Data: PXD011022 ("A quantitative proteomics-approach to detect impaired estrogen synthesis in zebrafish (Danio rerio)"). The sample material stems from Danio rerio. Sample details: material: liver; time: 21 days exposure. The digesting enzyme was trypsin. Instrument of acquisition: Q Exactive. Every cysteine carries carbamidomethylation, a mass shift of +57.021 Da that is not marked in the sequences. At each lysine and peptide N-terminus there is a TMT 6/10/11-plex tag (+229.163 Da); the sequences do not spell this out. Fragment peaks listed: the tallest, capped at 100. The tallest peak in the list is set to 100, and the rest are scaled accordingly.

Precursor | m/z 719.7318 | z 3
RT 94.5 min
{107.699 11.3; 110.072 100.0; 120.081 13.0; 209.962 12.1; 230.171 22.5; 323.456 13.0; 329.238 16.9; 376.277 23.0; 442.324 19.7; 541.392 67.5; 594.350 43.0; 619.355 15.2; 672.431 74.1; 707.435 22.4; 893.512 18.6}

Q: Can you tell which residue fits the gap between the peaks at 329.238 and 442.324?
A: The gap comes to 113.086. The residue that fits is leucine or isoleucine (L/I), residue mass 113.084.

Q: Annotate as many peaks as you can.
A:
- 110.072: Imm-H
- 230.171: tag ion
- 329.238: b1
- 376.277: y1
- 442.324: b2
- 541.392: b3
- 594.350: y3
- 672.431: b4
- 707.435: y4
- 893.512: y5

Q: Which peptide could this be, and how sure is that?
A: VLVMPVDGSHWLSMK [almost certain]